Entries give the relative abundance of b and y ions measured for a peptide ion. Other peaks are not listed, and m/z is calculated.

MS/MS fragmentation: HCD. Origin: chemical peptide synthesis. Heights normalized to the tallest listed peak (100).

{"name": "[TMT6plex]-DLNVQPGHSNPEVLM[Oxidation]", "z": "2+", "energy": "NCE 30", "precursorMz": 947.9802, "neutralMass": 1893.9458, "peak_mz": [166.053, 279.137, 345.197, 378.206, 458.281, 545.796, 572.324, 589.312, 604.301, 646.333, 671.393, 694.860, 718.344, 759.381, 799.451, 805.376, 808.915, 865.457, 942.435, 953.525, 1090.584, 1096.509, 1177.616, 1291.659], "I": [8, 14, 10, 4, 5, 14, 14, 14, 37, 48, 20, 14, 5, 100, 93, 2, 94, 70, 3, 14, 17, 21, 9, 30], "annotation": ["y1", "y2", "b1", "y3", "b2", "b8²⁺", "b3", "b9²⁺", "y5", "b10²⁺", "b4", "b11²⁺", "y6", "b12²⁺", "b5", "y7", "b13²⁺", "b14²⁺", "y8", "b7", "b8", "y10", "b9", "b10"]}

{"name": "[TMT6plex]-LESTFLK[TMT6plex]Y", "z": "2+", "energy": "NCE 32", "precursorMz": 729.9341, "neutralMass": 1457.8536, "peak_mz": [343.254, 472.297, 539.339, 559.329, 639.397, 652.423, 660.377, 799.492, 807.445, 900.539, 920.529, 987.571, 1116.614], "I": [41, 46, 46, 19, 100, 25, 24, 27, 41, 19, 44, 55, 71], "annotation": ["b1", "b2", "y2", "b3", "b7²⁺", "y3", "b4", "y4", "b5", "y5", "b6", "y6", "y7"]}

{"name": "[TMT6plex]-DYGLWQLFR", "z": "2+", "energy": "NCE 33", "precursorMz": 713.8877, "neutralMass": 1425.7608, "peak_mz": [175.119, 345.197, 678.366, 864.445, 992.504, 1082.578], "I": [100, 100, 75, 25, 25, 25], "annotation": ["y1", "b1", "b4", "b5", "b6", "y8"]}

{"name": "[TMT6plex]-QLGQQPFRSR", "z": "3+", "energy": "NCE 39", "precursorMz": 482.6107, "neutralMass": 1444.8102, "peak_mz": [120.081, 175.119, 209.630, 262.151, 283.164, 331.690, 358.229, 395.720, 418.252, 459.749, 471.313, 488.260, 528.334, 544.802, 565.320, 592.841, 636.357, 656.393, 662.373, 784.451, 790.432, 975.512, 1028.573, 1088.596], "I": [5, 40, 2, 27, 1, 32, 100, 5, 2, 2, 49, 18, 58, 22, 2, 5, 11, 35, 15, 8, 1, 1, 1, 1], "annotation": ["immonium F", "y1", "y3²⁺", "y2", "y4²⁺", "y5²⁺", "b1", "y6²⁺", "y3", "y7²⁺", "b2", "y8²⁺", "b3", "y9²⁺", "y4", "b8²⁺", "b9²⁺", "b4", "y5", "b5", "y6", "y8", "b7", "y9"]}

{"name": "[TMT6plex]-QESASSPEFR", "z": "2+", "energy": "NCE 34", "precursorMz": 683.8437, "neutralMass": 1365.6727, "peak_mz": [175.119, 322.187, 358.229, 487.271, 548.283, 574.303, 635.315, 645.341, 722.347, 732.373, 793.384, 819.405, 880.416, 1009.458, 1045.500, 1192.568], "I": [62, 100, 28, 22, 7, 11, 4, 16, 7, 14, 4, 24, 15, 15, 35, 8], "annotation": ["y1", "y2", "b1", "b2", "y4", "b3", "y5", "b4", "y6", "b5", "y7", "b6", "y8", "y9", "b8", "b9"]}

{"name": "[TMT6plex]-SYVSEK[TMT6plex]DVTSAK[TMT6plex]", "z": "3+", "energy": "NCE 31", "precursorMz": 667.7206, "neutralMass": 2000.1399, "peak_mz": [317.202, 376.276, 447.313, 480.266, 534.345, 576.837, 579.334, 603.877, 634.350, 635.393, 668.398, 683.885, 711.914, 734.461, 761.448, 777.924, 795.409, 813.443, 842.980, 849.488], "I": [4, 5, 1, 3, 4, 4, 2, 10, 48, 10, 100, 15, 8, 15, 7, 3, 3, 4, 9, 3], "annotation": ["b1", "y1", "y2", "b2", "y3", "b6²⁺", "b3", "y7²⁺", "b7²⁺", "y4", "y8²⁺", "b8²⁺", "y9²⁺", "y5", "y10²⁺", "b10²⁺", "b5", "b11²⁺", "y11²⁺", "y6"]}

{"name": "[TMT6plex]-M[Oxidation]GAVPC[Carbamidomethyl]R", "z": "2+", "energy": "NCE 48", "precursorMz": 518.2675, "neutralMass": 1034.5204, "peak_mz": [175.119, 335.150, 377.206, 432.202, 434.227, 505.264, 531.271, 602.308, 604.333, 659.329], "I": [100, 5, 3, 60, 9, 22, 11, 23, 11, 80], "annotation": ["y1", "y2", "b1", "y3", "b2", "b3", "y4", "y5", "b4", "y6"]}

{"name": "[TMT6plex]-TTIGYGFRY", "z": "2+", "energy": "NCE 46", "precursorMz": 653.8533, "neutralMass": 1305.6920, "peak_mz": [182.081, 331.218, 338.182, 432.266, 485.251, 542.272, 545.350, 602.371, 705.336, 762.357, 765.434, 822.456, 875.441, 976.489], "I": [5, 52, 10, 81, 3, 13, 33, 100, 3, 9, 19, 21, 5, 5], "annotation": ["y1", "b1", "y2", "b2", "y3", "y4", "b3", "b4", "y5", "y6", "b5", "b6", "y7", "y8"]}